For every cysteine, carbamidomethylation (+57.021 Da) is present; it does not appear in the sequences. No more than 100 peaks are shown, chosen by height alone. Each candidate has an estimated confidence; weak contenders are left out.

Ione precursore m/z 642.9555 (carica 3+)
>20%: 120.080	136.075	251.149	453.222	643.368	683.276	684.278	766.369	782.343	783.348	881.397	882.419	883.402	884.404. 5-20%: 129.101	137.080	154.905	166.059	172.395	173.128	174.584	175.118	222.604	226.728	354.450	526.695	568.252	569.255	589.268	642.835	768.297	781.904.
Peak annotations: 136.075 imm Y, 683.276 y5+, 782.343 y6+, 881.397 b8+, 883.402 y7+, 684.278 y5+ isotope, 783.348 y6+ isotope, 251.149 b2+, 453.222 y3+, 766.369 b7+, 120.080 imm F, 884.404 y7+ isotope, 568.252 y4+, 175.118 y1+, 569.255 y4+ isotope, 137.080 imm Y isotope
Proposed sequence: IHLESADDYTVDDFMR
Estimated confidence: 99%
Modified residues: none
Theoretical neutral mass: 1925.8465 Da
Bonds covered: 9 of 15
Protein's organism: Caenorhabditis elegans
Stretches of unproven order: I1-H2, L3-D7, F14-M15

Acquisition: Sample species: Caenorhabditis elegans. Digested with trypsin. Recorded with HCD fragmentation (instrument: Orbitrap Exploris 480).